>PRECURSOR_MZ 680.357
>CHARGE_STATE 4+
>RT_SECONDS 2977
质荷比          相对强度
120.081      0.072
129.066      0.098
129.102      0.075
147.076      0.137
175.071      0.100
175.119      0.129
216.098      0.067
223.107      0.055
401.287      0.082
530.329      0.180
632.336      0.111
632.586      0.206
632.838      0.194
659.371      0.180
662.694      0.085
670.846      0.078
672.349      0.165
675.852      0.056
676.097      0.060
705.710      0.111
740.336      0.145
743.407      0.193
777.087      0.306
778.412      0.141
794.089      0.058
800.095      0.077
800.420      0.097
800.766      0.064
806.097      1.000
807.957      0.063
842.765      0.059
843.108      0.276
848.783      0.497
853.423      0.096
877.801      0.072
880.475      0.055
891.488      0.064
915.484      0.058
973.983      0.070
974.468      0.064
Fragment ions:
175.119	y1
401.287	y3
530.329	y4
659.371	y5
915.484	y16^2
662.694	y17^3
705.710	y18^3
743.407	y19^3
777.087	y20^3
806.097	y21^3
877.801	y23^3
175.071	b2
973.983	b18^2
147.076	a2
675.852	precursor-H2O^4
676.097	precursor-NH3^4
216.098	int. SQ
Best candidate: SSQSTLERSEQQIRAASSLEELLR (firm, 99%)
Modified residues: none; Chemical formula: C111H192N36O43; Calculated mass: 2717.3944 Da; Share of listed intensity explained: 51%; Cleavages seen: 13 of 23; Species: Homo sapiens

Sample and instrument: The sample under study is from Homo sapiens. The protease here was trypsin. Method used for fragmentation: HCD.